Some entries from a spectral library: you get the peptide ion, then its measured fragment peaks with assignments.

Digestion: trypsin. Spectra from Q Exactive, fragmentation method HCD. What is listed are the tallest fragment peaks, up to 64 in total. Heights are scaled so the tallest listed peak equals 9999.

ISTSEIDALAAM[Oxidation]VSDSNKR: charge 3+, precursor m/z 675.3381
(357.213, 9999)
(955.960, 7270) = y_18^2
(912.442, 6630) = y_17^2
(861.920, 6493) = y_16^2
(697.342, 5844) = y_13^2
(753.882, 5580) = y_14^2
(1094.526, 5322) = y_10
(706.350, 5268) = y_6
(173.129, 5097) = a_2
(1023.488, 4863) = y_9
(201.123, 4260) = b_2
(872.427, 4155)
(831.458, 3750)
(818.403, 3635) = y_15^2
(805.419, 3625) = y_7
(226.118, 3552)
(175.119, 3496) = y_1
(143.118, 3420)
(504.289, 2993) = y_4
(952.451, 2939) = y_8
(639.825, 2910) = y_12^2
(943.463, 2854)
(1122.543, 2492)
(888.459, 2463) = y_8-CH4SO
(923.960, 2313) = y_18-CH4SO^2
(284.160, 2167) = b_3-H2O
(171.113, 2158)
(759.382, 2124)
(880.451, 2087) = y_17-CH4SO^2
(547.767, 2035) = y_10^2
(604.309, 2030) = y_11^2
(886.424, 1981)
(171.076, 1980) = int(ST-H2O)
(300.119, 1969)
(508.288, 1961)
(885.419, 1959)
(758.381, 1857)
(300.156, 1846) = int(IDA)
(199.180, 1826)
(671.353, 1819)
(1393.678, 1798) = y_13
(715.313, 1703)
(157.134, 1695) = int(AL-CO)
(938.449, 1687)
(189.087, 1664) = int(ST)
(959.488, 1650) = y_9-CH4SO
(1030.533, 1628) = y_10-CH4SO
(1207.617, 1593) = y_11
(665.343, 1546) = y_13-CH4SO^2
(183.113, 1515) = b_2-H2O
(371.193, 1446) = b_4-H2O
(185.129, 1432) = int(AL)
(926.434, 1417)
(619.314, 1415) = y_5
(200.103, 1351)
(721.893, 1348)
(855.412, 1312)
(193.097, 1289)
(829.919, 1265) = y_16-CH4SO^2
(602.629, 1257)
(304.163, 1244)
(143.082, 1238) = int(AA)
(786.403, 1230) = y_15-CH4SO^2
(625.972, 1219)
ID confidence: firm, 99%

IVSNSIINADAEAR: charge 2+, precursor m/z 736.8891
(859.426, 9999) = y_8
(746.342, 6425) = y_7
(185.168, 5717)
(1260.619, 5698) = y_12
(213.163, 3608)
(972.509, 2807) = y_9
(1059.543, 2145) = y_10
(446.236, 1627) = y_4
(632.298, 1599) = y_6
(384.188, 1523)
(561.259, 1422) = y_5
(1173.584, 1249) = y_11
(289.114, 1243) = int(SNS)
(202.086, 1208)
(246.156, 1179) = y_2
(483.256, 1095) = b_5-H2O
(501.268, 1042) = b_5
(1243.592, 1042) = y_12-NH3
(129.105, 1034)
(271.103, 1025) = int(SNS-H2O)
(175.122, 970)
(402.199, 923) = int(SNSI)
(300.192, 814) = b_3
(596.342, 722) = b_6-H2O
(136.079, 630)
(728.383, 571) = p-NH3^2
(357.178, 559)
(147.116, 544)
(685.841, 542)
(497.275, 508)
(515.282, 495)
(276.166, 489)
(848.415, 473)
(185.150, 471)
(870.401, 465)
(201.127, 464)
(813.407, 461)
(614.360, 440)
(315.167, 435) = int(NSI)
(370.172, 431)
(719.369, 431)
(375.199, 417) = y_3
(466.228, 413)
(842.405, 409) = y_8-NH3
(173.132, 405)
(932.485, 405)
(484.243, 387) = b_5-NH3
(396.224, 376) = b_4-H2O
(919.451, 375)
(686.833, 372)
(282.181, 363) = b_3-H2O
(873.442, 360)
(671.346, 358) = y_13-H2O^2
(868.395, 355)
(874.465, 350)
(473.271, 349) = a_5
(507.217, 348)
(385.182, 344)
(356.192, 344)
(430.229, 343)
(622.300, 341) = y_12-NH3^2
(579.319, 339)
(296.197, 338)
(1162.545, 337)
ID confidence: firm, 99%

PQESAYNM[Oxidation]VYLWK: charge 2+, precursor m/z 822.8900
(226.118, 9999) = b_2
(1146.598, 7141)
(1145.594, 5856)
(303.112, 5703)
(333.192, 5190) = y_2
(355.161, 5096) = b_3
(573.802, 4065)
(1419.663, 3446) = y_11
(573.301, 2986)
(1342.717, 2909)
(790.890, 2845) = p-CH4SO^2
(232.075, 2778)
(147.113, 2598) = y_1
(198.123, 2558) = a_2
(609.341, 2542) = y_4
(831.433, 2462)
(1290.617, 2390) = y_10
(814.383, 2365) = p-NH3^2
(115.087, 2328)
(159.091, 2311) = Imm-W
(136.076, 2218) = Imm-Y
(1132.550, 2182) = y_8
(129.102, 2120) = y_1-H2O
(446.276, 2092) = y_3
(175.119, 1940)
(1355.666, 1890) = y_11-CH4SO
(1341.715, 1712)
(169.133, 1698)
(120.081, 1660)
(1226.622, 1472) = y_10-CH4SO
(383.191, 1418)
(969.484, 1320) = y_7
(442.192, 1253) = b_4
(1203.590, 1153) = y_9
(813.894, 1151)
(258.109, 1123) = int(QE)
(499.232, 1092)
(729.424, 1077)
(1300.688, 1035)
(513.229, 1007) = b_5
(805.374, 994)
(1068.552, 981) = y_8-CH4SO
(130.086, 948) = y_1-NH3
(765.352, 944) = y_12-H2O^2
(197.128, 940)
(771.389, 932)
(782.378, 902)
(204.080, 900)
(173.092, 855)
(469.188, 846)
(312.155, 832)
(495.220, 832) = b_5-H2O
(400.165, 822)
(1036.439, 803) = b_9
(169.097, 797)
(708.408, 780) = y_5
(454.230, 764)
(357.157, 763)
(905.488, 762) = y_7-CH4SO
(746.409, 761)
(845.443, 755)
(928.482, 725)
(1299.694, 725)
(230.114, 722) = int(QE-CO)
ID confidence: firm, 99%